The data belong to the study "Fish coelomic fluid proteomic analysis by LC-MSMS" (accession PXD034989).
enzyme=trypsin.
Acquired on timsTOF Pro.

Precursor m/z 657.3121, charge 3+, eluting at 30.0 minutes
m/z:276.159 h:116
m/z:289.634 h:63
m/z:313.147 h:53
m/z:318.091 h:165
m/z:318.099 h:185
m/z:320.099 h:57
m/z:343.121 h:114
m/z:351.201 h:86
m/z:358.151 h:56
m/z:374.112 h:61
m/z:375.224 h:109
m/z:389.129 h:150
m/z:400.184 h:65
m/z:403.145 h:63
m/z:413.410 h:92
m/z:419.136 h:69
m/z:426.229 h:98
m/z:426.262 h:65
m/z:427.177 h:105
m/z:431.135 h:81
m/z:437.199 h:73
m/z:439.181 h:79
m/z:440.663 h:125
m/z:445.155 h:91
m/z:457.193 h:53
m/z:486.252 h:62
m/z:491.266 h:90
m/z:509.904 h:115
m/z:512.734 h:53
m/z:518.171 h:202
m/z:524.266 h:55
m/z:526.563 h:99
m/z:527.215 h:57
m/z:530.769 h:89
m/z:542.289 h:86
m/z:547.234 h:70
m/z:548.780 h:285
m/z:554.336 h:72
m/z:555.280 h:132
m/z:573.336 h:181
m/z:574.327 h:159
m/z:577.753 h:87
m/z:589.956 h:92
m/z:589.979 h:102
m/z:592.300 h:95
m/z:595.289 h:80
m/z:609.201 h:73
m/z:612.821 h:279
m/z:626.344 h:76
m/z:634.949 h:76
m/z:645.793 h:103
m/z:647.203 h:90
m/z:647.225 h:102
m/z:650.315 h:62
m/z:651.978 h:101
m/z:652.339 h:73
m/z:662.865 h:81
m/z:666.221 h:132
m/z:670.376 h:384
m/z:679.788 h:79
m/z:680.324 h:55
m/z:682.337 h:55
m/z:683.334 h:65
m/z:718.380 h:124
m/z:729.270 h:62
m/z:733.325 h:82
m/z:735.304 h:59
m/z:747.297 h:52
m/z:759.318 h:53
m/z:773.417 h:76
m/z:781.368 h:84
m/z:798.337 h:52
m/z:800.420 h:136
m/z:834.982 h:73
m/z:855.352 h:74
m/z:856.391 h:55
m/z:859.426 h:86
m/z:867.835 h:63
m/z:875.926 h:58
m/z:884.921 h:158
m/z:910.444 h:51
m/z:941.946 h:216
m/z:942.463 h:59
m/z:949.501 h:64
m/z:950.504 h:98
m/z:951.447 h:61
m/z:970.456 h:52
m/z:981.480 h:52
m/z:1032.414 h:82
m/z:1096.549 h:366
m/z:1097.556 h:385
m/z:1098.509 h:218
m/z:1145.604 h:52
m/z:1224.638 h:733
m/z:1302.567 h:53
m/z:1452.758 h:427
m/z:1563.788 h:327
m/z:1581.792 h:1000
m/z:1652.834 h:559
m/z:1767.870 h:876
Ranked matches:
#1 SDDAEEVKPAEEPPTVEK (confident, 99%)
Modifications: none
Bond coverage: 11 of 17
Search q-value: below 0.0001
Residues the ladder does not order: P9-E12, P13-T15, E17-K18
Peak labels:
y2: 276.159
b3: 318.091
y3: 375.224
b4: 389.129
int DAEE: 445.155
int EEVK: 486.252
b10-H2O 2+: 512.734
b5: 518.171
int PPTVE: 524.266
y10 2+: 548.780
b11-NH3 2+: 577.753
y16 3+: 589.956
y11 2+: 612.821
b6: 647.225
y6: 670.376
y13-NH3 2+: 718.380
y16-NH3 2+: 875.926
y8-H2O: 910.444
y17 2+: 941.946
y9-H2O: 981.480
y10: 1096.549
y10 isotope: 1097.556
y11: 1224.638
y13: 1452.758
y14-H2O: 1563.788
y14: 1581.792
y15: 1652.834
y16: 1767.870